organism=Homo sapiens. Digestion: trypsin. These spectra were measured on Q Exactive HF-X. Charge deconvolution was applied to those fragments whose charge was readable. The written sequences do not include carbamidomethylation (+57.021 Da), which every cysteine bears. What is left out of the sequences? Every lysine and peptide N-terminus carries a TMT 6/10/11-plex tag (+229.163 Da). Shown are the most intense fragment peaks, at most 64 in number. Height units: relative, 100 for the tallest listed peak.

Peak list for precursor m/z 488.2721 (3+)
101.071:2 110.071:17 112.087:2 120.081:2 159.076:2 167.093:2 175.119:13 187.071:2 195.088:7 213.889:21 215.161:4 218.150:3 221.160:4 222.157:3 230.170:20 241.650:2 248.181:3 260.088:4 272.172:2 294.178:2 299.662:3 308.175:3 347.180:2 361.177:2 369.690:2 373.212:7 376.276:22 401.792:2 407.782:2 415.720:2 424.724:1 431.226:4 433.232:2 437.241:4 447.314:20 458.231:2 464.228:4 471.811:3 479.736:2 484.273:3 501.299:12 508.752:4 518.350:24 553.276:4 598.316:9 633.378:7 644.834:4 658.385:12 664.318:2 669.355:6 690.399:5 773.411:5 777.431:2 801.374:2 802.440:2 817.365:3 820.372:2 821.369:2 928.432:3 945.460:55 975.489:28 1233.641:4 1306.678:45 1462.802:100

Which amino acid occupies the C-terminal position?
Lysine [K].

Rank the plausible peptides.
RDNASGDAAK (99%)

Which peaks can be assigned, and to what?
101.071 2 n/a
110.071 17 n/a
112.087 2 R-NH3 immonium
120.081 2 n/a
159.076 2 n/a
167.093 2 n/a
175.119 13 n/a
187.071 2 n/a
195.088 7 n/a
213.889 21 n/a
215.161 4 n/a
218.150 3 n/a
221.160 4 n/a
222.157 3 n/a
230.170 20 whole tag
241.650 2 n/a
248.181 3 n/a
260.088 4 int. SGD
272.172 2 n/a
294.178 2 n/a
299.662 3 b3-NH3++
308.175 3 b3++
347.180 2 n/a
361.177 2 n/a
369.690 2 n/a
373.212 7 n/a
376.276 22 y1
401.792 2 n/a
407.782 2 n/a
415.720 2 b6++
424.724 1 n/a
431.226 4 n/a
433.232 2 n/a
437.241 4 n/a
447.314 20 y2
458.231 2 n/a
464.228 4 b7-H2O++
471.811 3 n/a
479.736 2 n/a
484.273 3 b2-NH3
501.299 12 b2
508.752 4 b8++
518.350 24 y3
553.276 4 n/a
598.316 9 b3-NH3
633.378 7 y4
644.834 4 n/a
658.385 12 n/a
664.318 2 n/a
669.355 6 b4-NH3
690.399 5 y5
773.411 5 b5
777.431 2 y6
801.374 2 n/a
802.440 2 n/a
817.365 3 n/a
820.372 2 n/a
821.369 2 n/a
928.432 3 b7-NH3
945.460 55 b7
975.489 28 n/a
1233.641 4 n/a
1306.678 45 n/a
1462.802 100 precursor